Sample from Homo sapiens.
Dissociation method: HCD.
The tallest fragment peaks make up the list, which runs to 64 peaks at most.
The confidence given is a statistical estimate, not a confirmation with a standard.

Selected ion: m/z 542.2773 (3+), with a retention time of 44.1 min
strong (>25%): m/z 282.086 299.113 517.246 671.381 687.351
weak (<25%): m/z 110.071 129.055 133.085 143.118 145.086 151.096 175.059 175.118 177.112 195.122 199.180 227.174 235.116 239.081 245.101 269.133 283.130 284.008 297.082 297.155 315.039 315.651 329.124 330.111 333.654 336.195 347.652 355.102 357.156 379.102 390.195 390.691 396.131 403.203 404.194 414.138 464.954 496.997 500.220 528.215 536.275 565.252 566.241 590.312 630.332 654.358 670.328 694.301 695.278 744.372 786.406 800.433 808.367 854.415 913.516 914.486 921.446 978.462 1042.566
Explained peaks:
175.12	y1 +R
145.09	y2++ +N
403.20	y3 +N
517.25	y4 +N
630.33	y5 +I
687.35	y6 +G
800.43	y7 +L
913.52	y8 +L
1042.57	y9 +E
590.31	y10++ +H
500.22	y4-NH3
670.33	y6-NH3
329.12	b3-H2O
330.11	b3-NH3
565.25	b5-H2O
566.24	b5-NH3
283.13	b5-H2O++
694.30	b6-H2O
695.28	b6-NH3
347.65	b6-H2O++
808.37	b7-NH3
404.19	b7-H2O++
921.45	b8-NH3
978.46	b9-NH3
536.28	precursor-H2O+++
199.18	internal-LL-CO
227.17	internal-LL
110.07	imm H
Sequences that fit:
- QAM[Oxidation]VHELLGINNNR: almost certain
Mods: oxidation on M3
Theoretical neutral mass: 1623.8151 Da
Precursor error: -3.1 ppm
Matched intensity: 45%
Cleavages seen: 10 of 13
Protein's organism: Homo sapiens